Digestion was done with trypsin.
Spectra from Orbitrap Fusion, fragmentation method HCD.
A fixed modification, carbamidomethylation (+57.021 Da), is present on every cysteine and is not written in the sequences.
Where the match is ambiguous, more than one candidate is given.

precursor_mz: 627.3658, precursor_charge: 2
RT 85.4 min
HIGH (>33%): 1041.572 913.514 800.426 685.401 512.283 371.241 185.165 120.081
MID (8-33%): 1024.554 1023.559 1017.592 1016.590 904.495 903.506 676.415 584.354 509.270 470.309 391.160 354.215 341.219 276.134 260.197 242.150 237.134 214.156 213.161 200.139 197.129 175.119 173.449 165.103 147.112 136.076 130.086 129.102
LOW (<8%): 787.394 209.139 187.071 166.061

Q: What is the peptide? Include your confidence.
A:
* VIQLDTNVPVR: 99%

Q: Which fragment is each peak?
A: 913.514 y8; 800.426 y7; 1041.572 y9; 185.165 a2; 685.401 y6; 371.241 y3; 512.283 y9-H2O++; 341.219 b3; 213.161 b2; 242.150 internal IQ; 175.119 y1; 197.129 internal VP; 584.354 y5; 214.156 internal IQ-CO; 354.215 y3-NH3; 470.309 y4; 1023.559 y9-H2O

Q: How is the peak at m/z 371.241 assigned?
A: The peak at m/z 371.241 is y3: the last 3 residues (PVR), charge 1+.

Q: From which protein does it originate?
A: Intermembrane lipid transfer protein VPS13A (VPS13A, Q96RL7), residues 2594 to 2604.

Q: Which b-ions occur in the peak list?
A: b2 and b3.